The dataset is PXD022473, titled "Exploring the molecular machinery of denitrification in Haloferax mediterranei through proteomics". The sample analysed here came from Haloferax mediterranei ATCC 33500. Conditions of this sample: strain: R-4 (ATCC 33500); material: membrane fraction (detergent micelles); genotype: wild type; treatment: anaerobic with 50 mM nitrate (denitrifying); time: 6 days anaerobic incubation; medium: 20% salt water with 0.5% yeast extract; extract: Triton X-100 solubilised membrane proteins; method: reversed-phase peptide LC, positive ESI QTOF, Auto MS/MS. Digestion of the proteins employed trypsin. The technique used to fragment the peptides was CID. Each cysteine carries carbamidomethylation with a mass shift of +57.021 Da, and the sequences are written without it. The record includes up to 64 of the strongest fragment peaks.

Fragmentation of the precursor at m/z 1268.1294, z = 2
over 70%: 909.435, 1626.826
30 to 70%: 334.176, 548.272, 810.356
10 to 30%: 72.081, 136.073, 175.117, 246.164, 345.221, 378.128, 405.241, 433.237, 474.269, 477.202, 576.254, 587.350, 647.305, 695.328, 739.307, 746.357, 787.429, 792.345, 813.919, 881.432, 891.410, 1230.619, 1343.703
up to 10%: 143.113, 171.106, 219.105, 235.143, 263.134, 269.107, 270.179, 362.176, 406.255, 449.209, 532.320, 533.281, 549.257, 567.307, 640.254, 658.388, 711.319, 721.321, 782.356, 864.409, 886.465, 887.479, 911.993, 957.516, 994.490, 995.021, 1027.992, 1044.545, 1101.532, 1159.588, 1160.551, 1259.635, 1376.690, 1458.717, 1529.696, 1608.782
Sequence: AVYVDFDVPADLADSAVEALEVAR
Estimated probability: 99%
Other contenders: nothing close
Mods: none | Formula: C113H175N27O39 | Monoisotopic mass: 2534.2540 Da | Share of listed intensity explained: 72% | Bonds covered: 18 of 23 | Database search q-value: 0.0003 | Taxon: Haloferax mediterranei | Observed mass: 2534.244 Da
Fragment matches: {"y1": 175.117, "y3": 345.221, "y4": 474.269, "y5": 587.350, "y6": 658.388, "y7": 787.429, "y9": 957.516, "y10": 1044.545, "y11": 1159.588, "y12": 1230.619, "y13": 1343.703, "y14": 1458.717, "y16": 1626.826, "y16^2+": 813.919, "y19^2+": 994.490, "y21^2+": 1101.532, "b3": 334.176, "b4": 433.237, "b5": 548.272, "b6": 695.328, "b7": 810.356, "b8": 909.435, "b13": 1376.690, "y16-H2O": 1608.782, "b7-H2O": 792.345, "b8-H2O": 891.410, "a8": 881.432, "precursor-NH3^2+": 1259.635, "DFD internal": 378.128, "Imm-V": 72.081, "Imm-Y": 136.073}